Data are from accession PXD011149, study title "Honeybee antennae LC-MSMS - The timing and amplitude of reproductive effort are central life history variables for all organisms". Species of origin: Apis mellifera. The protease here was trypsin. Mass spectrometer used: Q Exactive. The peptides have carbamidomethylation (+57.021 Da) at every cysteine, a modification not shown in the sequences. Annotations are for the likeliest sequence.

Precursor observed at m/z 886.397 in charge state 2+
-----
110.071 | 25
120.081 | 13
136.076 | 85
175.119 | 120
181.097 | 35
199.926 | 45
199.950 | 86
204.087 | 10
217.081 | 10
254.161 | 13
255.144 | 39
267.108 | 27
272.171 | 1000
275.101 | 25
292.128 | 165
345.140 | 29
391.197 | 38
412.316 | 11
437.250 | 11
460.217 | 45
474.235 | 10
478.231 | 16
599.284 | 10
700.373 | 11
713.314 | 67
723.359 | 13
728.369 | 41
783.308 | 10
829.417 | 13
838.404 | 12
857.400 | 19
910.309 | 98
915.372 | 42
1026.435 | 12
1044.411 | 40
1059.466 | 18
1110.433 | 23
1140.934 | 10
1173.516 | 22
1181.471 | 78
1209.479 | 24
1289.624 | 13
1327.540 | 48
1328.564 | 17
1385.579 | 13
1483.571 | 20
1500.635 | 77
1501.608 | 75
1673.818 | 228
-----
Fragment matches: 175.12 (y1+ +R), 272.17 (y2+ +P), 599.28 (y5+ +PDD), 713.31 (y6+ +N), 915.37 (y8+ +SD), 1044.41 (y9+ +E), 1181.47 (y10+ +H), 292.13 (b2+ +YQ), 391.20 (b3+ +V), 478.23 (b4+ +S), 728.37 (b6+ +IH), 857.40 (b7+ +E), 1059.47 (b9+ +SD), 1173.52 (b10+ +N), 1385.58 (b12+ +PD), 1500.64 (b13+ +D), 254.16 (y2-H2O+), 255.14 (y2-NH3+), 275.10 (b2-NH3+), 460.22 (b4-H2O+), 1483.57 (b13-NH3+), 700.37 (a6+), 829.42 (a7+), 217.08 (internal ES), 267.11 (internal HE), 437.25 (internal VSIH), 110.07 (imm H), 136.08 (imm Y)
First choice: YQVSIHESDNPDDPR
How sure: confident, 99%
Modifications: none
Monoisotopic mass: 1770.7809 Da
Matched intensity: 72%
Bond coverage: 11 of 14
Observed mass: 1770.779 Da
Order not fixed by the main ion series: Y1-Q2, S8-D9, P11-D12